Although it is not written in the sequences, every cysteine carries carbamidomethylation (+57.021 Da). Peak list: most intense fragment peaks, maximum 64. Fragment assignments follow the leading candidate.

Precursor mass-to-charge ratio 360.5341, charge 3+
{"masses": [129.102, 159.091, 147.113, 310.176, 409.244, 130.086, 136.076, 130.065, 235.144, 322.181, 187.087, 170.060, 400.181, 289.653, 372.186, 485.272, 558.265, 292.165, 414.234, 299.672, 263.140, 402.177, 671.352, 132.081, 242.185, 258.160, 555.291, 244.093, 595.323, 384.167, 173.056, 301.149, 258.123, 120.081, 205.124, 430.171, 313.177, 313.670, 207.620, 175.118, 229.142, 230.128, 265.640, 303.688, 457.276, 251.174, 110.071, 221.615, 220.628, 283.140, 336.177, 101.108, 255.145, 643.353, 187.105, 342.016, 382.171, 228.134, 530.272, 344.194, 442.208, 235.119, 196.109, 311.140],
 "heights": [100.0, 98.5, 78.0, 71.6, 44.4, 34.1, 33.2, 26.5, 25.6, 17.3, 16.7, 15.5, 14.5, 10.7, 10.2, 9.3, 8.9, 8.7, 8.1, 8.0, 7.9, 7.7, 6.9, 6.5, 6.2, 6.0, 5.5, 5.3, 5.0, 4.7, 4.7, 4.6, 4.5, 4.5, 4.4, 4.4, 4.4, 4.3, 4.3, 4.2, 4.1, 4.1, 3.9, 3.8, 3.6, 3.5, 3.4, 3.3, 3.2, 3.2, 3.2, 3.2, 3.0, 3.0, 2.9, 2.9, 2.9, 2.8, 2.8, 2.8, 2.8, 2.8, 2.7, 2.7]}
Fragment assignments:
m/z 147.113: y_1
m/z 310.176: y_2
m/z 409.244: y_3
m/z 205.124: y_3++
m/z 595.323: y_4
m/z 242.185: b_2
m/z 414.234: b_4
m/z 207.620: b_4++
m/z 485.272: b_5
m/z 671.352: b_6
m/z 336.177: b_6++
m/z 129.102: y_1-H2O
m/z 130.086: y_1-NH3
m/z 292.165: y_2-H2O
m/z 289.653: y_4-NH3++
m/z 457.276: a_5
m/z 643.353: a_6
m/z 173.056: int GD
m/z 230.128: int AW-CO
m/z 235.144: int VY-CO
m/z 244.093: int GDA
m/z 258.123: int AW
m/z 263.140: int VY
m/z 301.149: int KGD
m/z 372.186: int KGDA
m/z 430.171: int GDAW
m/z 101.108: Imm-K
m/z 136.076: Imm-Y
m/z 159.091: Imm-W
Possible identities:
  LKGDAWVYK (99%)
Modifications: none | Chemical formula: C52H78N12O13 | Monoisotopic mass: 1078.5811 Da | Mass error: -0.6 ppm | Matched intensity: 74% | Source protein: Maternal embryonic leucine zipper kinase (MELK, Q14680) | Order not shown by the fragments: L1-K2, G3-D4

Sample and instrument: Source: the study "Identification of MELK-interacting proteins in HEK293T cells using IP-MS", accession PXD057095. The sample is from Homo sapiens. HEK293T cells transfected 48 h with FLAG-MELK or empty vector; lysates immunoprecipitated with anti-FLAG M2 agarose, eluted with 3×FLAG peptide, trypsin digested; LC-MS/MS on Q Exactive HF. Sample details: strain: HEK293T; material: cell lysate; extract: anti-FLAG immunoprecipitate, 3×FLAG peptide eluate; time: 48 h after transfection. The proteins were cleaved with trypsin. Peptides were fragmented with HCD and the spectra were recorded on Q Exactive HF.